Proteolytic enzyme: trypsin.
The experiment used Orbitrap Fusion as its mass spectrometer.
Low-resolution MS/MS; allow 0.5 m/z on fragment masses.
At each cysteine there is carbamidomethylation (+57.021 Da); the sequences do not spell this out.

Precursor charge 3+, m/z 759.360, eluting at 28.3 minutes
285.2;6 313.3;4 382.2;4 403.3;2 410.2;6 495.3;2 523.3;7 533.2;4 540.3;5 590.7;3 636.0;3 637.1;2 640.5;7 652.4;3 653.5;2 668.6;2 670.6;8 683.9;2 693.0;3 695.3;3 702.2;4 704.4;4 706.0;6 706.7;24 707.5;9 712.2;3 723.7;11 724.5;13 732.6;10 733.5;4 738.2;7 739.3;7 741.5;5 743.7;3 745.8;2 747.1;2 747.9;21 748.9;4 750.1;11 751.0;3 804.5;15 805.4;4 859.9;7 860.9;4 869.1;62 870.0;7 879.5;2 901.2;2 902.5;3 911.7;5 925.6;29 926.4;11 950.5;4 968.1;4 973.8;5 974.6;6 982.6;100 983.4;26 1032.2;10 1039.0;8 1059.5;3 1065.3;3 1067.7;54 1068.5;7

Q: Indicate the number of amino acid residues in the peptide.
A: The peptide is 21 residues long.

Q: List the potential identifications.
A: {"AAGINIELSQVDHAGYNDM[+15.9949]NK": 0.99}

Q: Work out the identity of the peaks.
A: 704.4 is y12(2+), 747.9 is y13(2+), 804.5 is y14(2+), 869.1 is y15(2+), 925.6 is y16(2+), 982.6 is y17(2+), 1039.0 is y18(2+), 1067.7 is y19(2+), 313.3 is b4, 540.3 is b6, 652.4 is b7-17